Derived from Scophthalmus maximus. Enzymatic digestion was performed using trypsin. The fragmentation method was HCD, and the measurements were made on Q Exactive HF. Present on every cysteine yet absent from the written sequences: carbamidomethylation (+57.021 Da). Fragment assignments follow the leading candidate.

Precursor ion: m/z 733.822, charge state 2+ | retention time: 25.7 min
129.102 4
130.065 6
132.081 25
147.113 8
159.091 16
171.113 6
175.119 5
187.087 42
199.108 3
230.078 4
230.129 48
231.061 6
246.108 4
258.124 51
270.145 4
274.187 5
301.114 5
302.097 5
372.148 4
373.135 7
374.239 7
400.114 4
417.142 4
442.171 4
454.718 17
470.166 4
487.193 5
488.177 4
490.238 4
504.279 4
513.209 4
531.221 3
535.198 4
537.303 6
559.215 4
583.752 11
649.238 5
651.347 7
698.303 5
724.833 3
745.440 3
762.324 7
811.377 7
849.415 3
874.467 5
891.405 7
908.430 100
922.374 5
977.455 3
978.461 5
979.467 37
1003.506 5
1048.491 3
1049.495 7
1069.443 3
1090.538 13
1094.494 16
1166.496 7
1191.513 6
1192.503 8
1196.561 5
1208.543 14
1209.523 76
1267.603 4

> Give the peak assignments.
147.113 (y1); 374.239 (y3); 537.303 (y4); 651.347 (y5); 811.377 (y6); 908.430 (y7); 454.718 (y7^2); 979.467 (y8); 490.238 (y8^2); 1094.494 (y9); 1209.523 (y10); 698.303 (y11^2); 258.124 (b2); 488.177 (b4); 559.215 (b5); 129.102 (y1-H2O); 891.405 (y7-NH3); 1191.513 (y10-H2O); 1192.503 (y10-NH3); 470.166 (b4-H2O); 230.129 (a2); 531.221 (a5); 231.061 (int. N[+0.9840]D); 302.097 (int. N[+0.9840]DA); 417.142 (int. WN[+0.9840]D); 535.198 (int. PCNY); 649.238 (int. PCNYN); 762.324 (int. PCNYNL); 159.091 (immonium W)

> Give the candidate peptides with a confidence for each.
AWN[+0.9840]DAPCNYNLK [0.99]

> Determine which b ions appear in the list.
b2, b4 and b5.

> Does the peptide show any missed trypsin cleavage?
Zero missed sites.

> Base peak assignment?
Peak at m/z 908.430, assigned y7: the last 7 residues (PCNYNLK), charge 1+.

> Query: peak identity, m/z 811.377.
Assignment for m/z 811.377: y6, i.e. the last 6 residues (CNYNLK), charge 1+.